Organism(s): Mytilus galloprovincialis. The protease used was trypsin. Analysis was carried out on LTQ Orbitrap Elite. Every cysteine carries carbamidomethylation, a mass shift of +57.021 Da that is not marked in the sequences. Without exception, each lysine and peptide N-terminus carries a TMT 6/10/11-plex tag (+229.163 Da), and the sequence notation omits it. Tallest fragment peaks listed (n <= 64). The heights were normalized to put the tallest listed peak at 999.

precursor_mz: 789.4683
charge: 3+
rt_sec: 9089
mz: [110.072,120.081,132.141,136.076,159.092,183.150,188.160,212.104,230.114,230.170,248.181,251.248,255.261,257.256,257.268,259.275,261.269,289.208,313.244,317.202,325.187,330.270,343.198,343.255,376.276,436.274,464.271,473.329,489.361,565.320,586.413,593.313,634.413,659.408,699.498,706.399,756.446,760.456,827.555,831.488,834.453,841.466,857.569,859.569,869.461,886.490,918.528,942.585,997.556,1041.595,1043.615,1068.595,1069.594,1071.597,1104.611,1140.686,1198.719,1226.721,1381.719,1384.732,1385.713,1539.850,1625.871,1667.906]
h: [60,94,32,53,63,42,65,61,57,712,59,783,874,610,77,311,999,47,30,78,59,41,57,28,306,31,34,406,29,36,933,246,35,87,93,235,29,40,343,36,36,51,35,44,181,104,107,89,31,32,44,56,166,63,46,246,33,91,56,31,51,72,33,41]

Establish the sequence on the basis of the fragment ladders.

Since the precursor at m/z 789.4683 has charge 3+, its neutral mass is 2365.383 Da.

The y ladder begins at 19.018 (water plus a proton) and is read from the C-terminus:
y1 376.276: +357.258 = K(+229.16)
y2 489.361: +113.085 = L/I
y3 586.413: +97.052 = P
y4 699.498: +113.085 = L/I
y ion 827.555: +128.057 = possibly Q, or A + G (order not shown)
y ion 942.585: +115.030 = a gap consistent with D
y ion 1140.686: +198.101 = possibly P + T (order not shown)
MH+ minus the last y ion: 1225.70 = a gap of unknown composition

b-ion ladder, read starting at the N-terminus, from a single proton (1.007):
b1 317.202: +316.195 = S with the terminal +229.16
b2 464.271: +147.069 = F
b3 593.313: +129.042 = E
b4 706.399: +113.086 = L/I
b5 869.461: +163.062 = Y
b6 1226.721: +357.260 = K(+229.16)
b ion 1539.850: +313.129 = a gap of unknown composition
b ion 1667.906: +128.056 = possibly Q, or A + G (order not shown)

These singly charged ions give only part of the sequence: SFELYK(198.101 Da)(115.030 Da)(128.056 Da)LPLK. L = Leu or Ile.

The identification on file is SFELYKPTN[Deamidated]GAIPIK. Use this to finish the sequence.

Gap 198.101 -> PT (198.100)
Gap 115.030 -> N[Deamidated] (115.027)
Gap 128.056 -> GA (128.059)
Its calculated mass is 2365.387 Da, and the precursor gives 2365.383.

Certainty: high
Fragment annotation:
* 120.081 = Imm-F
* 136.076 = Imm-Y
* 230.170 = whole tag
* 289.208 = a1
* 317.202 = b1
* 376.276 = y1
* 436.274 = a2
* 464.271 = b2
* 489.361 = y2
* 565.320 = a3
* 586.413 = y3
* 593.313 = b3
* 634.413 = internal LYK
* 699.498 = y4
* 706.399 = b4
* 827.555 = y6
* 834.453 = b11++
* 841.466 = a5
* 869.461 = b5
* 942.585 = y7
* 1140.686 = y9
* 1198.719 = a6
* 1226.721 = b6
* 1539.850 = b9
* 1667.906 = b11